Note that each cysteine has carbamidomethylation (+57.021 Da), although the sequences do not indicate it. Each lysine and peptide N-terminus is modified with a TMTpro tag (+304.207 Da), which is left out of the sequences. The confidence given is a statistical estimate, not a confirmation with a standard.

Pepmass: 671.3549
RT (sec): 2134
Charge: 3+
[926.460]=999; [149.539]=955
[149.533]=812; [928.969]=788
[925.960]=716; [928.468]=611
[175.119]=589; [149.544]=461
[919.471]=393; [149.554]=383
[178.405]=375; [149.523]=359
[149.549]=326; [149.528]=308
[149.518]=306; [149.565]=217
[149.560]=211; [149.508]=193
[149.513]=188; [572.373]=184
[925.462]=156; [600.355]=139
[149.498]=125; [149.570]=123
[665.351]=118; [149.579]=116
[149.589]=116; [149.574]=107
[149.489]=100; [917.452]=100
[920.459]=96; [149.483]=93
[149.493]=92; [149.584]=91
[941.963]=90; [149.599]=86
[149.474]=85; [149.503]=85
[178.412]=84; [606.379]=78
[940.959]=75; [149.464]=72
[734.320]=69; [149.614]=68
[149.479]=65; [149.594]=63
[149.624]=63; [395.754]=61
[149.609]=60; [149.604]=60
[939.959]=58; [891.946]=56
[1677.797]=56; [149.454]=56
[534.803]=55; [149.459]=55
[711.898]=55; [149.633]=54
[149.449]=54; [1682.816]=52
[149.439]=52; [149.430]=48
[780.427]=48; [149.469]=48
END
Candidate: not identified

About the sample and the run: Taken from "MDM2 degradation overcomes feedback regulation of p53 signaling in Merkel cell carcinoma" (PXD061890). Source organism: Homo sapiens. Proteins were subjected to digestion with trypsin. Precursors were fragmented using HCD; instrument: Orbitrap Fusion Lumos.